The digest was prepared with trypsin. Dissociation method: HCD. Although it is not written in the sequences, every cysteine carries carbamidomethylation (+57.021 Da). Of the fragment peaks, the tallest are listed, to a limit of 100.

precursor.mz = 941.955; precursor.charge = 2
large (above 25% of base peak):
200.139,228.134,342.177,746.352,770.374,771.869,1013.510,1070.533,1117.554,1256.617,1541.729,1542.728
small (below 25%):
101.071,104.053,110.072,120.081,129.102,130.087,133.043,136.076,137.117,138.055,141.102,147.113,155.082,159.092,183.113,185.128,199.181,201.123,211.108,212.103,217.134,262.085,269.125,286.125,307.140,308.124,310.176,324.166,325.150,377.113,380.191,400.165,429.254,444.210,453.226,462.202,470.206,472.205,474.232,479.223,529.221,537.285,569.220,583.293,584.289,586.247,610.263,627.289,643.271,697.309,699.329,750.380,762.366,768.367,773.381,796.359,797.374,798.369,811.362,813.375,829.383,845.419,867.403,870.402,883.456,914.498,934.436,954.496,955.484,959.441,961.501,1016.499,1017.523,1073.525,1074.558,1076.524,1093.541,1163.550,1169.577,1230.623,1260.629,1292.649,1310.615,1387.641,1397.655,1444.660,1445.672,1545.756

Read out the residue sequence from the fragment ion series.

The precursor appears at m/z 941.955 with charge 2+; its neutral mass is 1881.895 Da.

y fragments, read from the C-terminus, starting with one water and one proton (19.018):
y1 147.113: +128.095 = K
y2 310.176: +163.063 = Y
y3 470.206: +160.030 = C(+57.02)
y4 583.293: +113.087 = L/I
y5 746.352: +163.059 = Y
y6 845.419: +99.067 = V
y8 1013.510: +168.091 = a gap, perhaps A + P
y9 1070.533: +57.023 = G
y10 1256.617: +186.084 = W
y11 1387.641: +131.024 = M
y12 1444.660: +57.019 = G
y13 1541.729: +97.069 = P
Beyond the last y ion, up to the whole peptide (MH+): 341.17 = a gap (residues unknown)

b ions, from the N-terminus, starting at a proton (1.007):
b2 228.134: +227.127 = a gap, perhaps A + R, or L/I + N, or Q + V
b3 342.177: +114.043 = N
b? 627.289: +285.112 = a gap (residues unknown)
b? 813.375: +186.086 = W
b? 870.402: +57.027 = G

That gives <gap 227.127>NPGMWG<gap 168.091>VYLCYK; these steps do not settle the rest. I and L are not distinguished.

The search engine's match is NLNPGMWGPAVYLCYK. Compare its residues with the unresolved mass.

227.127 Da is NL, whose residues add up to 227.127.
168.091 Da is PA, whose residues add up to 168.090.
Total: 1881.891 Da calculated, 1881.895 Da from the precursor.

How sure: high
Assignments:
147.113	y1+
310.176	y2+
470.206	y3+
583.293	y4+
746.352	y5+
845.419	y6+
1013.510	y8+
1070.533	y9+
1256.617	y10+
1387.641	y11+
1444.660	y12+
1541.729	y13+
228.134	b2+
342.177	b3+
627.289	b6+
813.375	b7+
870.402	b8+
129.102	y1-H2O+
130.087	y1-NH3+
211.108	b2-NH3+
324.166	b3-H2O+
325.150	b3-NH3+
479.223	b5-NH3+
610.263	b6-NH3+
796.359	b7-NH3+
200.139	a2+
155.082	int. PG
212.103	int. NP
269.125	int. NPG
286.125	int. PGM
400.165	int. NPGM
472.205	int. PGMW
529.221	int. PGMWG
104.053	Imm-M
133.043	Imm-C(cam)
136.076	Imm-Y
159.092	Imm-W
1445.672	y12+ iso1
1542.728	y13+ iso1